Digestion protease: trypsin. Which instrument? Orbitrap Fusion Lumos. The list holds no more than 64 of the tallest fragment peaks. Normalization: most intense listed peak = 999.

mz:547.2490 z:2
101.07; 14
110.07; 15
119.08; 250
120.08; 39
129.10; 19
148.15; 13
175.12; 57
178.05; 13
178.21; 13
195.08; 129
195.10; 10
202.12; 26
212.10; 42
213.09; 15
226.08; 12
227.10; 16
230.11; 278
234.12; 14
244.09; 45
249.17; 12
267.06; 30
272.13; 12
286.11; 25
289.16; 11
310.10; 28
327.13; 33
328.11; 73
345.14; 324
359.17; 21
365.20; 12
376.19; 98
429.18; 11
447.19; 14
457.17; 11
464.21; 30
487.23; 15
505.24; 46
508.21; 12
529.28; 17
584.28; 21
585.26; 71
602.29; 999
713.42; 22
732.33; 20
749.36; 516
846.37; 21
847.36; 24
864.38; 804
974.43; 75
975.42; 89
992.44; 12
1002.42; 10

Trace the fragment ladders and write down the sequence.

The precursor appears at m/z 547.2490 with charge 2+; its neutral mass is 1092.483 Da.

y ladder from the C-terminus, baseline water + proton = 19.018:
y1 175.12: +156.10 = R
y2 289.16: +114.04 = N
y3 376.19: +87.03 = S
y4 505.24: +129.05 = E
y5 602.29: +97.05 = P
y6 749.36: +147.07 = F
y7 864.38: +115.02 = D
y8 992.44: +128.06 = Q
Delta (MH+ - last y): 101.05 = T

The b series is read from the N-terminus and starts from a proton (1.007):
b2 230.11: +229.10 = a mass that would fit Q + T
b3 345.14: +115.03 = D

Record: peptide TQDFPESNR, matched; mass 1092.484 Da, calculated.

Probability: 99%
Identified fragments: 602.29 is y5, 864.38 is y7, 749.36 is y6, 345.14 is b3, 230.11 is b2, 376.19 is y3, 975.42 is y8-17, 974.43 is y8-18, 328.11 is b3-17, 585.26 is y5-17, 175.12 is y1, 505.24 is y4, 244.09 is int QD, 212.10 is b2-18, 120.08 is Imm-F, 327.13 is b3-18, 202.12 is a2, 847.36 is y7-17, 359.17 is y3-17, 846.37 is y7-18, 584.28 is y5-18, 732.33 is y6-17, 227.10 is int PE, 487.23 is y4-18, 213.09 is b2-17, 101.07 is Imm-Q, 992.44 is y8, 272.13 is y2-17, 289.16 is y2